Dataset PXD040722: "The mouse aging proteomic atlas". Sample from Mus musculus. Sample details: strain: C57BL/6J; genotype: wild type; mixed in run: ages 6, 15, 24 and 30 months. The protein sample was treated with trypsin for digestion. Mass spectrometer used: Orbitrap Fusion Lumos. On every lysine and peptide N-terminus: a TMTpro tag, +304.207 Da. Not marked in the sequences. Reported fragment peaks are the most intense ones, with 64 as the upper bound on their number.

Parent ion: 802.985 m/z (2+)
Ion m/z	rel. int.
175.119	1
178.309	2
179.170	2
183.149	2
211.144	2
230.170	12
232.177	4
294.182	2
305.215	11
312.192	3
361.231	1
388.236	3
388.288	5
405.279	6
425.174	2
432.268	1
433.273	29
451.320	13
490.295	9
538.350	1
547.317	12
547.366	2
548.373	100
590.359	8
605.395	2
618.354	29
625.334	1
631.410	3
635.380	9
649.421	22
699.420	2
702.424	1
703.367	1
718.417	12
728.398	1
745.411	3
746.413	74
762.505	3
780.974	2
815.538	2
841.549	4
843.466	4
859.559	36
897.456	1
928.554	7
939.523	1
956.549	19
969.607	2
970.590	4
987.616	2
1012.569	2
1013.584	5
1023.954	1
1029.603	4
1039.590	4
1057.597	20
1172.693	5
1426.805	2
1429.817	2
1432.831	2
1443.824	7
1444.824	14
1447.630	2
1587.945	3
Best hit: QGGAQPLTPK
Match confidence: 0.99
Alternative assignments: none close
Theoretical neutral mass: 1603.9543 Da | Share of listed intensity explained: 82% | Bond coverage: 9 of 9 | Taxon: Mus musculus
Fragment annotation:
mz,ion
548.373,y2
746.413,b5
859.559,y5
618.354,b4
433.273,b1
649.421,y3
1057.597,b8
956.549,b7
451.320,y1
718.417,a5
547.317,b3
305.215,tag ion
490.295,b2
590.359,a4
928.554,a7
405.279,a1
1172.693,y9
970.590,y6-NH3
1029.603,a8
843.466,b6
1039.590,b8-H2O
841.549,y5-H2O
312.192,int. PLT
631.410,y3-H2O
762.505,y4
183.149,int. PL-CO
969.607,y6-H2O
987.616,y6
211.144,int. PL
294.182,int. PLT-H2O
939.523,b7-NH3
728.398,b5-H2O